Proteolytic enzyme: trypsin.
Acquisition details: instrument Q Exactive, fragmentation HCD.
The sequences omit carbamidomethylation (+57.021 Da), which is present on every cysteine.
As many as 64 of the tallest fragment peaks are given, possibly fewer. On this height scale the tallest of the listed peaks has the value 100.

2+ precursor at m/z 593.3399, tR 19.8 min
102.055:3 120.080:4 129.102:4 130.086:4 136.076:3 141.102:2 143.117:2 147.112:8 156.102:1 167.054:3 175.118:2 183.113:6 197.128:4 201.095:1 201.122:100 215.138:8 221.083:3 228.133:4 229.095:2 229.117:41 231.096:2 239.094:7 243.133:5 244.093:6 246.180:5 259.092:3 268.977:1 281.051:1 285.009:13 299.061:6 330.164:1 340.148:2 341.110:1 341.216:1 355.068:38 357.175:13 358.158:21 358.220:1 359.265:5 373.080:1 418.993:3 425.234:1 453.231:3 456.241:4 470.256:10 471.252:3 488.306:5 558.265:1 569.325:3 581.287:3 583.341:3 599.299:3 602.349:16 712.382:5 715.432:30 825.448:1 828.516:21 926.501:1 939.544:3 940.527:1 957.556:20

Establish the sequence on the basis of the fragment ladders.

Precursor m/z 593.3399, charge 2+, neutral mass 1184.665 Da.

In the y series, reading runs from the C-terminus and begins at water plus a proton (19.018):
y1 147.112: +128.094 = K
y2 246.180: +99.068 = V
y3 359.265: +113.085 = L/I
y4 488.306: +129.041 = E
y5 602.349: +114.043 = N
y6 715.432: +113.083 = L/I
y7 828.516: +113.084 = L/I
y8 957.556: +129.040 = E
From the final y ion to the full peptide (MH+): 228.12 = a mass that would fit D + L/I, or E + V

b ladder, read from the N-terminal end, beginning with a proton (1.007):
b2 229.117: +228.110 = a mass that would fit D + L/I, or E + V, or M + P
b3 358.158: +129.041 = E

These singly charged ions give only part of the sequence: <gap 228.110>ELLNELVK. L is written for L/I.

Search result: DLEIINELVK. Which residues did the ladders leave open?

Gap 228.110 -> DL (228.111)
Peptide mass: 1184.665 Da (calculated).

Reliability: firm
Annotation: 102.06 is E immonium, 129.10 is y1-H2O, 130.09 is y1-NH3, 147.11 is y1, 201.12 is a2, 215.14 is int LE-CO, 228.13 is int IN, 229.12 is b2, 243.13 is int LE, 244.09 is int NE, 246.18 is y2, 330.16 is a3, 340.15 is b3-H2O, 341.22 is int IIN, 357.18 is int INE, 358.16 is b3, 358.22 is y6 2+, 359.27 is y3, 453.23 is b4-H2O, 456.24 is int NELV, 470.26 is int EIIN, 488.31 is y4, 602.35 is y5, 715.43 is y6, 828.52 is y7, 939.54 is y8-H2O, 940.53 is y8-NH3, 957.56 is y8